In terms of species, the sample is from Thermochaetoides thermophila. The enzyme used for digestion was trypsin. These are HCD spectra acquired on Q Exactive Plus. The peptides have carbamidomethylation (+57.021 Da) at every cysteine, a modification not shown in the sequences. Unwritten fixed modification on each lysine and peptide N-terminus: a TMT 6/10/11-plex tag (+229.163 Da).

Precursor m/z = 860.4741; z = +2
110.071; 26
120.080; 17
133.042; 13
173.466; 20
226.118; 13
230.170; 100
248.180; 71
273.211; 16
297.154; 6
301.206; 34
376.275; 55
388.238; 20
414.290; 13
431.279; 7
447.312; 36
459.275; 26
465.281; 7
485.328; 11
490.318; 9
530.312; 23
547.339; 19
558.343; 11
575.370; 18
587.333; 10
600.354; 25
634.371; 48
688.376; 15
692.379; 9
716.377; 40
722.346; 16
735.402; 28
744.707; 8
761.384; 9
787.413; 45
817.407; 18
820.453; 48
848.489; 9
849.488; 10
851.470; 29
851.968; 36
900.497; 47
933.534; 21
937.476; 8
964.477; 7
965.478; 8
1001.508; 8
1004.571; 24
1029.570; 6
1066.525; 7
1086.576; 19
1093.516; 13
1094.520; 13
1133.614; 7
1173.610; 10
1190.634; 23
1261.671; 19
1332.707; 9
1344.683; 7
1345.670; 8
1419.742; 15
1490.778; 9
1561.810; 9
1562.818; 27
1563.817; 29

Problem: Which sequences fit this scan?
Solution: ASAAGEALWSGNK
Assignment confidence: very strong

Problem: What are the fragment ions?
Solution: 376.275 [y1+], 490.318 [y2+], 547.339 [y3+], 634.371 [y4+], 820.453 [y5+], 933.534 [y6+], 1004.571 [y7+], 1133.614 [y8+], 1190.634 [y9+], 1261.671 [y10+], 1332.707 [y11+], 1419.742 [y12+], 301.206 [b1+], 388.238 [b2+], 459.275 [b3+], 530.312 [b4+], 587.333 [b5+], 716.377 [b6+], 787.413 [b7+], 900.497 [b8+], 1086.576 [b9+], 1173.610 [b10+], 1344.683 [b12+], 273.211 [a1+], 431.279 [a3+], 688.376 [a6+], 851.470 [parent-H2O++], 851.968 [parent-NH3++], 230.170 [intact tag]

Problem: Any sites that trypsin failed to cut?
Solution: Zero.

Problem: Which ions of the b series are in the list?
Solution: b1, b2, b3, b4, b5, b6, b7, b8, b9, b10 and b12.